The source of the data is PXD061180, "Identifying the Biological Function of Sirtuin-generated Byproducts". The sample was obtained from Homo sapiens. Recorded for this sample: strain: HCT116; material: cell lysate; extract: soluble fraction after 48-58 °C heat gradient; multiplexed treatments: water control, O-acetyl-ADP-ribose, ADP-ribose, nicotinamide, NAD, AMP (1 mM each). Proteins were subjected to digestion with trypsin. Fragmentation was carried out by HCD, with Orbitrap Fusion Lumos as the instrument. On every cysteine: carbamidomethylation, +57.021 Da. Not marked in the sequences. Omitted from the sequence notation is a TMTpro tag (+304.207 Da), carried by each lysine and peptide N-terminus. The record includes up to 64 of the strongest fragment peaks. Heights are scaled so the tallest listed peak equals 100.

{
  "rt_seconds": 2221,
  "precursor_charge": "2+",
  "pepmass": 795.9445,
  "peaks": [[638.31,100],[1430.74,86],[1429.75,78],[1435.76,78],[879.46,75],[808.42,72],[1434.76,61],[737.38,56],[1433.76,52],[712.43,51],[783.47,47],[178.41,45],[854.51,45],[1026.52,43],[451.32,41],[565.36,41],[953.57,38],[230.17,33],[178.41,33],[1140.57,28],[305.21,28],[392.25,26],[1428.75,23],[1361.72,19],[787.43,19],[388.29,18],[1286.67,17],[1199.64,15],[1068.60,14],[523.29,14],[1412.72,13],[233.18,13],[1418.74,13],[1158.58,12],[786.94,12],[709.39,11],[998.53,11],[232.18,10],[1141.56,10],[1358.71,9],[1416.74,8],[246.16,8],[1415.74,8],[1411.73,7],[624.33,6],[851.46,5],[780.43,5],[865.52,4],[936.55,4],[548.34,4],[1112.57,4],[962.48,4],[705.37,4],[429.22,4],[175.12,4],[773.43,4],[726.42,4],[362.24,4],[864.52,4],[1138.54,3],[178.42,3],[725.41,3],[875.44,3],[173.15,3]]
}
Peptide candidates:
1) SMDVAAFNK (confidence 99%)
Matched intensity: 53%
Bond coverage: 8 of 8
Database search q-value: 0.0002
Organism: Homo sapiens
Ion assignments: b3 = 638.31; b6 = 879.46; b5 = 808.42; b4 = 737.38; y3 = 712.43; y4 = 783.47; y5 = 854.51; b7 = 1026.52; y1 = 451.32; y2 = 565.36; y6 = 953.57; b8 = 1140.57; cleaved tag = 305.21; b1 = 392.25; precursor-NH3++ = 787.43; y8 = 1199.64; y7 = 1068.60; b2 = 523.29; precursor-H2O++ = 786.94; a4 = 709.39; a7 = 998.53; a6 = 851.46; a5 = 780.43; y6-NH3 = 936.55; y2-NH3 = 548.34; a8 = 1112.57